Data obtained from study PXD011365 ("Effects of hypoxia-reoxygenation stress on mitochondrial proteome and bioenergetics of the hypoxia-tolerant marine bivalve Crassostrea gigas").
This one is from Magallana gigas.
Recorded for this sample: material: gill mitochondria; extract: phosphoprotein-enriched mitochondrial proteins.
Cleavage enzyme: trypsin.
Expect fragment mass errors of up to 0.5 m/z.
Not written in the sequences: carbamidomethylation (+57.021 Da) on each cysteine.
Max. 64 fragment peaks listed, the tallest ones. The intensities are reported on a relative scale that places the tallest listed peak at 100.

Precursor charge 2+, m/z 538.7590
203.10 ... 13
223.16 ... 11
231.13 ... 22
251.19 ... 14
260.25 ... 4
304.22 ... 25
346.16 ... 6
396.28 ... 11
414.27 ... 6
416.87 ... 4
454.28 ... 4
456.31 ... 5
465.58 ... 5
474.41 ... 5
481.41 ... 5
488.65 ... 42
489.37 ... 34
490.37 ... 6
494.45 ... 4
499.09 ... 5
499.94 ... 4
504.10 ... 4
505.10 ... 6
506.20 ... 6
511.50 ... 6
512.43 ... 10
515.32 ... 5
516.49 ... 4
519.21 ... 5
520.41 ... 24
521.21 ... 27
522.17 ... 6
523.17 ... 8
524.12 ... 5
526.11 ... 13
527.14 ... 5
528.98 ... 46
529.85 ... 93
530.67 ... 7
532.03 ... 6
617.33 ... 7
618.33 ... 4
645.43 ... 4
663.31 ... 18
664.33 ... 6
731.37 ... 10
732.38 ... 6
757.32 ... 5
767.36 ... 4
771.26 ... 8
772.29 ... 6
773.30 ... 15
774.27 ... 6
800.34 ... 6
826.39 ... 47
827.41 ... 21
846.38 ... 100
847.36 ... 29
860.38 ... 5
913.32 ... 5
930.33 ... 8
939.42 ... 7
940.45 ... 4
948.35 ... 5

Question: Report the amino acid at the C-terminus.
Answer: K = lysine.

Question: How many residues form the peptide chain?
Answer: Number of residues: 9.

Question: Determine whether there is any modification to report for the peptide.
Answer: The answer is no.

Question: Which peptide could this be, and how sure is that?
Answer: TEDNEEVIK
Confidence in the match: 99%

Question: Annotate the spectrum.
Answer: a_2 at 203.10, b_2 at 231.13, y_2 at 260.25, b_3 at 346.16, y_8++ or y_4 at 488.65, parent-H2O++ at 529.85, y_5 at 617.33, y_6 at 731.37, y_6 iso1 at 732.38, b_7-NH3 at 800.34, y_7 at 846.38, y_7 iso1 at 847.36, b_8-NH3 at 913.32, b_8 at 930.33

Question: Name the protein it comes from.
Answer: Calcium-transporting ATPase (CGI_10023684, K1QZU8), residues 639 to 647 (other genes whose proteins hold it: 1).

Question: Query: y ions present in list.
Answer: y2, y5, y6 and y7.